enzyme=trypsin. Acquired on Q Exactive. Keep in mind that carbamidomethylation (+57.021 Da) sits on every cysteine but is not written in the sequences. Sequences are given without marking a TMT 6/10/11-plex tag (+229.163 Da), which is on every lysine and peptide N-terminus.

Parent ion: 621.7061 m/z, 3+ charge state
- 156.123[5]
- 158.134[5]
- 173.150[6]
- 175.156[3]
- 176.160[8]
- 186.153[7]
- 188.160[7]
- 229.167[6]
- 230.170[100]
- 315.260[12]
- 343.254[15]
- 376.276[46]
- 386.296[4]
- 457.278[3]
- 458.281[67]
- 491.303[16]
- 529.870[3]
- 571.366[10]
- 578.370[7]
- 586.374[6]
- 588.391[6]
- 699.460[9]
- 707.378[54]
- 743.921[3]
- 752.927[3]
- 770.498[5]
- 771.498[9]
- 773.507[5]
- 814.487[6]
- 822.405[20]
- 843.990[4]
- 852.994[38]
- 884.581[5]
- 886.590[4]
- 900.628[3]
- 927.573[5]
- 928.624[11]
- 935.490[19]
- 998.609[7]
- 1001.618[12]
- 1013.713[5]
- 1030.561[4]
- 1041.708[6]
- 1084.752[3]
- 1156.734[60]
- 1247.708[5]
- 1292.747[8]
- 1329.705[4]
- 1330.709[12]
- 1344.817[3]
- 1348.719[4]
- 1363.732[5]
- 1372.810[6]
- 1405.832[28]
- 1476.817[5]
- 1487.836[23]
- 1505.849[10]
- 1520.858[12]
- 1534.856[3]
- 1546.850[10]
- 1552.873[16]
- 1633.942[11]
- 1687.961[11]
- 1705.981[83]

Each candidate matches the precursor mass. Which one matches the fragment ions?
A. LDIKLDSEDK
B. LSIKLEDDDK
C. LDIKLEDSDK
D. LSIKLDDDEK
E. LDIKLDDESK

Answer: A

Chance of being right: 0.99
Peak annotations: {"230.170": "tag ion", "315.260": "a1", "343.254": "b1", "376.276": "y1", "458.281": "b2", "491.303": "y2", "571.366": "b3", "586.374": "DIK internal", "699.460": "DIKL internal", "707.378": "y4", "822.405": "y5", "900.628": "a4", "928.624": "b4", "935.490": "y6", "1013.713": "a5", "1041.708": "b5", "1156.734": "b6", "1292.747": "y7", "1344.817": "a8", "1372.810": "b8", "1405.832": "y8", "1487.836": "b9", "1520.858": "y9"}